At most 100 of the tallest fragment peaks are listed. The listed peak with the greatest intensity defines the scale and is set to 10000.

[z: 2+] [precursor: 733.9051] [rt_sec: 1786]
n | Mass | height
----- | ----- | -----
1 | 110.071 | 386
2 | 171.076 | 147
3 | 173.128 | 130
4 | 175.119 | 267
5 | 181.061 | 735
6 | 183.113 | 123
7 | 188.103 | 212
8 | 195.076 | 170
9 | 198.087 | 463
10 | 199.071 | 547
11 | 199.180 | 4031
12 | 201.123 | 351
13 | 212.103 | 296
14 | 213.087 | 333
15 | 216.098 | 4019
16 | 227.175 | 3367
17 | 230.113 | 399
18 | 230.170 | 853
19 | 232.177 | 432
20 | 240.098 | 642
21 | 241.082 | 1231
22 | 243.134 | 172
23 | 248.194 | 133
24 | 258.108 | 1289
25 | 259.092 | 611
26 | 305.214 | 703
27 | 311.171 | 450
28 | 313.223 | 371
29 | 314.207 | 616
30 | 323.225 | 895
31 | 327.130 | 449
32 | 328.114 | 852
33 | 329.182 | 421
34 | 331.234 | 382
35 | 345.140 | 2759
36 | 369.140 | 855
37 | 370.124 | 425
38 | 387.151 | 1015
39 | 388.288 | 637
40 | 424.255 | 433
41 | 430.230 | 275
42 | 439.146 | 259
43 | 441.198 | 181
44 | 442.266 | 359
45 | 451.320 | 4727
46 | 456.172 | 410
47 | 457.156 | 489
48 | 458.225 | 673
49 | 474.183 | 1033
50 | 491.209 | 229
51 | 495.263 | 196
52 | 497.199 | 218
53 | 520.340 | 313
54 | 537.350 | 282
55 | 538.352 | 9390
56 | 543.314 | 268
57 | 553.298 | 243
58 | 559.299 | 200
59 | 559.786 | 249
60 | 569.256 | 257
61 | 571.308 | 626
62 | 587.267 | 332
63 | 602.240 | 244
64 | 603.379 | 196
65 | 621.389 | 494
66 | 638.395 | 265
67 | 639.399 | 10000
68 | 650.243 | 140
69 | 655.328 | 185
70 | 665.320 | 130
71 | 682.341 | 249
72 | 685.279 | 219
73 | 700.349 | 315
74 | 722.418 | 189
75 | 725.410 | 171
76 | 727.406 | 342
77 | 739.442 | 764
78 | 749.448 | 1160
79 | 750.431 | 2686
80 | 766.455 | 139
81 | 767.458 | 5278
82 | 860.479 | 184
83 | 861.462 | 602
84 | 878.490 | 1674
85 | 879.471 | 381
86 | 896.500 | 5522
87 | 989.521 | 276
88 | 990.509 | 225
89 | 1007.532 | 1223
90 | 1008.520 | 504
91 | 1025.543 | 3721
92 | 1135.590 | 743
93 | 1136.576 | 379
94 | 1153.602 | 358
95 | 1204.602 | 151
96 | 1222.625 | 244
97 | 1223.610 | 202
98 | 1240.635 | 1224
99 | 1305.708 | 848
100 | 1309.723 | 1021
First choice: LLSQEEQTSK(+304.21) (99%)
Mods: a TMTpro tag on K10
Error: +0.5 ppm
Matched intensity: 82%
Cleavages seen: 8 of 9
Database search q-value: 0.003
Protein: Ras/Rap GTPase-activating protein SynGAP (Syngap1, Q9QUH6)
Residues: 1223-1232
Organism: Rattus norvegicus
Assignments: y1 451.32, y2 538.35, y3 639.40, y4 767.46, y5 896.50, y6 1025.54, y7 1153.60, y8 1240.64, b2 227.18, b3 314.21, b4 442.27, b5 571.31, b6 700.35, y2-H2O 520.34, y3-H2O 621.39, y4-H2O 749.45, y4-NH3 750.43, y5-H2O 878.49, y5-NH3 879.47, y6-H2O 1007.53, y6-NH3 1008.52, y7-H2O 1135.59, y7-NH3 1136.58, y8-H2O 1222.63, y8-NH3 1223.61, b4-H2O 424.26, b5-H2O 553.30, b6-H2O 682.34, a2 199.18, a5 543.31, int. LS-CO 173.13, int. LS-H2O 183.11, int. SQ-CO 188.10, int. SQ-H2O 198.09, int. LS 201.12, int. QT-H2O 212.10, int. SQ 216.10, int. QT 230.11, int. QE-H2O 240.10, int. EE-H2O 241.08, int. QE 258.11, int. EE 259.09, int. LSQ-H2O 311.17, int. SQE-H2O 327.13, int. LSQ 329.18, int. SQE 345.14, int. QEE-H2O 369.14, int. QEE 387.15, int. LSQE 458.23, int. SQEE 474.18, tag ion 305.21

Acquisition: The sample under study is from Rattus norvegicus. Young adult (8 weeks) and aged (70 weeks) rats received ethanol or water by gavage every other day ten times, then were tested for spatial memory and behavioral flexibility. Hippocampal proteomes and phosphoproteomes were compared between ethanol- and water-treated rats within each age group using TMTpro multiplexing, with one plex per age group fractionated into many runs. The sample: material: hippocampus; time: aged (70 weeks old at start); tmt mix: ethanol gavage and water gavage rats; fraction: 14. Proteins were proteolysed with trypsin. Instrument = Q Exactive HF.